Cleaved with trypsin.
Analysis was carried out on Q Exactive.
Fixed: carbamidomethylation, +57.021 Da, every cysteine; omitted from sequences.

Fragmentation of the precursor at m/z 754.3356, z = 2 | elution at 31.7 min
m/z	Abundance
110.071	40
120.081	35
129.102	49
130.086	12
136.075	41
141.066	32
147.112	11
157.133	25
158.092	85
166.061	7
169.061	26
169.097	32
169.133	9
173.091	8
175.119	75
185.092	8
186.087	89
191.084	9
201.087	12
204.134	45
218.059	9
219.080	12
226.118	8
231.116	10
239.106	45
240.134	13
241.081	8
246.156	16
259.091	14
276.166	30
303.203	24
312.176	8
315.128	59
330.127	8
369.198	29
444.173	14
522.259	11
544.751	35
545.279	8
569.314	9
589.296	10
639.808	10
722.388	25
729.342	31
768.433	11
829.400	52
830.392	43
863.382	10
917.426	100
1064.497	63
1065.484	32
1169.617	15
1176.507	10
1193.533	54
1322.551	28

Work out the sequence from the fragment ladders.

Precursor at m/z 754.3356 and 2+, hence neutral mass 1506.657 Da.

y series, read from the C-terminus, starting from water plus a proton (19.018):
y1 175.119: +156.101 = R
y2 312.176: +137.057 = H
y3 369.198: +57.022 = G
y5 569.314: +200.116 = a gap (could be L/I + S, or T + V, in either order)
y6 729.342: +160.028 = C(+57.02)
y7 830.392: +101.050 = T
y8 917.426: +87.034 = S
y9 1064.497: +147.071 = F
y10 1193.533: +129.036 = E
Intact peptide (MH+) less the final y ion: 314.13 = a gap (could be Q + W, in either order)

The b ions, taken from the N-terminus, build up from a proton (1.007):
b2 186.087: +185.080 = a gap (could be A + N, or G + Q, in either order)
b3 315.128: +129.041 = E
b4 444.173: +129.045 = E

Putting the steps together: (185.080 Da)EEFSTC(200.116 Da)GHR. This is not a full sequence.

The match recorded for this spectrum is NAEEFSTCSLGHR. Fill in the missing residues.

185.080: NA, 185.080 by calculation
200.116: SL, 200.116 by calculation
The peptide's calculated mass is 1506.652 Da.

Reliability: very strong
Peak labels:
175.119 → y1 +R
312.176 → y2 +H
369.198 → y3 +G
569.314 → y5 +SL
729.342 → y6 +C
830.392 → y7 +T
917.426 → y8 +S
1064.497 → y9 +F
1193.533 → y10 +E
186.087 → b2 +NA
315.128 → b3 +E
444.173 → b4 +E
1176.507 → y10-NH3
169.061 → b2-NH3
158.092 → a2
173.091 → internal-AE-CO
201.087 → internal-AE
241.081 → internal-EE-H2O
259.091 → internal-EE
330.127 → internal-AEE
110.071 → imm H
120.081 → imm F